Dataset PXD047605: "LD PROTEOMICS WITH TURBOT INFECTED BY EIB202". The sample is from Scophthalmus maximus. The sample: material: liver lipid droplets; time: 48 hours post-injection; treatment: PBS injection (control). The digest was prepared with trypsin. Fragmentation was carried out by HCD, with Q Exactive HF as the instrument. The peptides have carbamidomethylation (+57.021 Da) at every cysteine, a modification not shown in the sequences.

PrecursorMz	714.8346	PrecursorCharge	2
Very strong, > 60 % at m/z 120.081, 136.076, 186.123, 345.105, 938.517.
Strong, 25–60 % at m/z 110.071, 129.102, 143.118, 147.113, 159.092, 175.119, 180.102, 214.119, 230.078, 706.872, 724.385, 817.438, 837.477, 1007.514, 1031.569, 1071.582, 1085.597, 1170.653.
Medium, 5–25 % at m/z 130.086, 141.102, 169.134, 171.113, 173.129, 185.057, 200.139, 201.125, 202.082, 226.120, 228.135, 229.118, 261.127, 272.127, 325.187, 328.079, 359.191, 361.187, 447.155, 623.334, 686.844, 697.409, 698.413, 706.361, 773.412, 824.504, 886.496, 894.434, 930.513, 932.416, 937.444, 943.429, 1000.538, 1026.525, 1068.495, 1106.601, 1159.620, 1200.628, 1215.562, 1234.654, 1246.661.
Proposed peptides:
- NVFMGYLNMPDK	90%
Mods: none; Formula: C64H97N15O18S2; Calculated mass: 1427.6577 Da; Error: -2.2 ppm; Bonds covered: 5 of 11; Measured neutral mass: 1427.655 Da; Residues the ladder does not order: N1-V2, G5-M9, P10-D11
Fragment assignments:
120.081  imm. F
136.076  imm. Y
186.123  a2
147.113  y1
129.102  y1-H2O
214.119  b2
1215.562  y10
937.444  y8
359.191  y3
130.086  y1-NH3
361.187  b3
1068.495  y9
Likely also present: DNDFTLTTEFVK [z=2] - b2 230.078, b3 345.105, y6 724.385, y7 837.477, y8 938.517